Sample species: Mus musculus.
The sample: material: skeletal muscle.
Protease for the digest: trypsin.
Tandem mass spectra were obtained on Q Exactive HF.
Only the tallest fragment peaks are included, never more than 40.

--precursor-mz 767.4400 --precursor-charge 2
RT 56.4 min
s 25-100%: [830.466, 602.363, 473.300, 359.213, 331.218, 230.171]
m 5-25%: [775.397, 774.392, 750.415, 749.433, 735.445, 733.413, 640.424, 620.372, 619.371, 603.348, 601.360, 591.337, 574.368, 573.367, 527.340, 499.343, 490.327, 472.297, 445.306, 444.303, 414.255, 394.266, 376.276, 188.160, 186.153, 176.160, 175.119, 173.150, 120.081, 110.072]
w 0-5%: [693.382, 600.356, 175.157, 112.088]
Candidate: (+229.16)-M(+15.99)TILPPMEK(+229.16) - high, 90%
Backbone bonds with an ion: 4 of 8 | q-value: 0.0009 | Taxon: Mus musculus | Stretches of unproven order: M1-I3, P6-E8
Peak identities: 230.171 -> cleaved tag | 376.276 -> y1 | 414.255 -> b2-CH4SO | 527.340 -> b3-CH4SO | 591.337 -> b3 | 640.424 -> b4-CH4SO | 733.413 -> y4 | 735.445 -> precursor-CH4SO²⁺ | 830.466 -> y5